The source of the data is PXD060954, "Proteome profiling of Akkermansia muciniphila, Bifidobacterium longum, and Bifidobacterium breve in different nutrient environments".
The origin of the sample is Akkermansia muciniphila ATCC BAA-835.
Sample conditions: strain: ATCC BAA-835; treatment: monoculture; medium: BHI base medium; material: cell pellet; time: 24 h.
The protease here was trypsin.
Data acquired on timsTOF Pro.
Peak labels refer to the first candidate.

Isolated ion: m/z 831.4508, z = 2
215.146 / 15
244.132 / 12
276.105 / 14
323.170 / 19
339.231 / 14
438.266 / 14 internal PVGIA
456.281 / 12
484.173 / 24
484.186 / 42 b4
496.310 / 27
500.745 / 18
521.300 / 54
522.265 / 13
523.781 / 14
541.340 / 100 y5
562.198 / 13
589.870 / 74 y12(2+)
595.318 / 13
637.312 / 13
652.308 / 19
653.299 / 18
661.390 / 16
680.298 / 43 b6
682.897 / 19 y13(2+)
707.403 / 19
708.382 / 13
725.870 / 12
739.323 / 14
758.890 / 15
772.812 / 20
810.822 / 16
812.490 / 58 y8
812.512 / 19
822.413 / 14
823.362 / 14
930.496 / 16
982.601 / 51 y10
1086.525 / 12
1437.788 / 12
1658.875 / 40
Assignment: [Gln->pyro-Glu]-QGEWPVGIATVPAVVR (probable, 90%)
PTMs: cyclisation to pyroglutamate on the N-terminus
Molecular formula: C77H120N20O21
Monoisotopic mass: 1660.8937 Da
Mass error: -4.0 ppm
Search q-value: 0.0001
From protein: Major facilitator superfamily MFS_1 (Amuc_1424, B2UKX3)
Order not shown by the fragments: Q1-E3, P5-V6, G7-I8, A9-V11, P12-R16